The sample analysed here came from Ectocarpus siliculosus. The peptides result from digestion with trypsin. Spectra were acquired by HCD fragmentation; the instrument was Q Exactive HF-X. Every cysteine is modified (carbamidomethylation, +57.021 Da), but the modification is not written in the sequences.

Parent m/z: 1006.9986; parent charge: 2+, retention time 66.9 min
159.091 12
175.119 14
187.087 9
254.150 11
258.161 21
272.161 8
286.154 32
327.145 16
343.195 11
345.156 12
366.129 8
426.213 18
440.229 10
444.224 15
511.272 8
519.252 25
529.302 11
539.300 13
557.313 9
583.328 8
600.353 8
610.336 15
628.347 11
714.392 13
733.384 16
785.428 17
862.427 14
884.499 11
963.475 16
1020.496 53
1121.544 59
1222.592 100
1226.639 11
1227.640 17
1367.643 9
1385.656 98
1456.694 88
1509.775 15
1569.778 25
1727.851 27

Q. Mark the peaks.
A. 175.12 = y1, 519.25 = y4, 733.38 = y6, 862.43 = y7, 963.48 = y8, 1020.50 = y9, 1121.54 = y10, 1222.59 = y11, 1385.66 = y12, 1456.69 = y13, 1569.78 = y14, 1727.85 = y16, 286.15 = b2, 444.22 = b4, 557.31 = b5, 628.35 = b6, 1367.64 = y12-H2O, 426.21 = b4-H2O, 539.30 = b5-H2O, 610.34 = b6-H2O, 258.16 = a2, 600.35 = a6, 254.15 = int. GTL-H2O, 272.16 = int. GTL, 327.15 = int. WGT-H2O, 343.20 = int. GTLA, 345.16 = int. WGT, 159.09 = W immonium

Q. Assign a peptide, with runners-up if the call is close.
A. VWGTLAYTTGTETITNER
How sure: very strong

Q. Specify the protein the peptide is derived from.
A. CAB/ELIP/HLIP superfamily of protein (Esi_0256_0036, D7FTS3), residues 116 to 133.

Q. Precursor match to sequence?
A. The calculated m/z comes out at 1006.9998, for an error of -1.2 ppm.